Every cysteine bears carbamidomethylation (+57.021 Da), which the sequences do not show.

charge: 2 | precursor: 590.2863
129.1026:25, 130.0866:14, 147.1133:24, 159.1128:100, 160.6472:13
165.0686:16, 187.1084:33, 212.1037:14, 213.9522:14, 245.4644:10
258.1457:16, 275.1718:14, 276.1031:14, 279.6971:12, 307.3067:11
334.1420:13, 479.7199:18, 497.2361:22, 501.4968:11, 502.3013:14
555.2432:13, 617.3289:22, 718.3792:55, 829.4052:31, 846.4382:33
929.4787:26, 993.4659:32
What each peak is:
m/z 147.1133: y1
m/z 275.1718: y2
m/z 502.3013: y4
m/z 617.3289: y5
m/z 718.3792: y6
m/z 846.4382: y7
m/z 993.4659: y8
m/z 497.2361: y8 2+
m/z 187.1084: b2
m/z 334.1420: b3
m/z 129.1026: y1-H2O
m/z 130.0866: y1-NH3
m/z 258.1457: y2-NH3
m/z 829.4052: y7-NH3
m/z 159.1128: a2
m/z 276.1031: int M(+15.99)Q
Top candidate: SVM(+15.99)QTDNLQK
Certainty: secure, 99%
Modified residues: oxidation on M3
Monoisotopic mass: 1178.5601 Da
Precursor error: -1.8 ppm
Share of listed intensity explained: 74%
Bond coverage: 7 of 9
Source protein: Mitochondrial glycine transporter YMC1 (YMC1, P32331)
Residues: 245-254
Order taken from the database: S1-V2, N7-L8

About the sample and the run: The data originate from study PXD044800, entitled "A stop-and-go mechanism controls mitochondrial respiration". The origin of the sample is Saccharomyces cerevisiae. The study asks how assembly of respiratory complex IV and ATP synthase (complex V) is coordinated in yeast mitochondria, identifying the protein Mra1 as a brake on complex IV assembly. Mitochondria from wild-type and knockout yeast were analysed by complexome profiling (blue-native gel slices) and by differential label-free proteomics of triplicate mitochondrial preparations. Sample conditions: material: mitochondria. Digestion enzyme: trypsin. Instrument: Orbitrap Exploris 480.